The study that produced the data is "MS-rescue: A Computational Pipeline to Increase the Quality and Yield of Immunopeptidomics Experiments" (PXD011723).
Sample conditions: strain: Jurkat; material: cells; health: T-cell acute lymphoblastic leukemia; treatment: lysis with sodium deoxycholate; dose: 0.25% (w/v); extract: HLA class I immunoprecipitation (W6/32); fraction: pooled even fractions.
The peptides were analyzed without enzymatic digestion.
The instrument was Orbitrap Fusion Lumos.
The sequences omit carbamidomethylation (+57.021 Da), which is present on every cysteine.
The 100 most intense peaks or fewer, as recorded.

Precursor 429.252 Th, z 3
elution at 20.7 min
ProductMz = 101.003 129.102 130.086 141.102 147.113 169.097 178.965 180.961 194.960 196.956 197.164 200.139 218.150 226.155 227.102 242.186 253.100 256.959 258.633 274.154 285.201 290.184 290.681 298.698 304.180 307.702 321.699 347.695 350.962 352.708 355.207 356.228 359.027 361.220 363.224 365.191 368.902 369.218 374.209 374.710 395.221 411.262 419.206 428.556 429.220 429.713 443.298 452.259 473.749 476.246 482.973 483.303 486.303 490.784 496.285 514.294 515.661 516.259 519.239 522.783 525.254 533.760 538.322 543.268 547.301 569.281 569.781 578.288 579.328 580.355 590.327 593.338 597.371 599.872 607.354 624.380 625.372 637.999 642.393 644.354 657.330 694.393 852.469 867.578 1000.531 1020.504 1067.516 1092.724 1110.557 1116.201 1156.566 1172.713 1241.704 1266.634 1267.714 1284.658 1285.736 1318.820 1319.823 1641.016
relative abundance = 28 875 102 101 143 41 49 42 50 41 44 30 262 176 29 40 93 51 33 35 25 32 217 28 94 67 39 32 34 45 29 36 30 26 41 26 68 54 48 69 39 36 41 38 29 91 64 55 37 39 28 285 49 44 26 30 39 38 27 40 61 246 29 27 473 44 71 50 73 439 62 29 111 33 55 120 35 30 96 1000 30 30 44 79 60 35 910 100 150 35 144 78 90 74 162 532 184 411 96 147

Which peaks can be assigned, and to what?
| m/z | ion |
|---|---|
| 147.113 | y1 |
| 547.301 | y4 |
| 274.154 | y4++ |
| 644.354 | y5 |
| 522.783 | y9++ |
| 579.328 | y10++ |
| 242.186 | b2 |
| 642.393 | b6 |
| 321.699 | b6++ |
| 129.102 | y1-H2O |
| 130.086 | y1-NH3 |
| 285.201 | y2-H2O |
| 483.303 | y4-CH4SO |
| 580.355 | y5-CH4SO |
| 852.469 | y8-CH4SO |
| 490.784 | y9-CH4SO++ |
| 624.380 | b6-H2O |
| 625.372 | b6-NH3 |
| 361.220 | b7-H2O++ |
| 1285.736 | precursor |
| 356.228 | internal IKN |

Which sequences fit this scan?
KIKNGTPPM(ox)RK
Certainty: near certain, 99%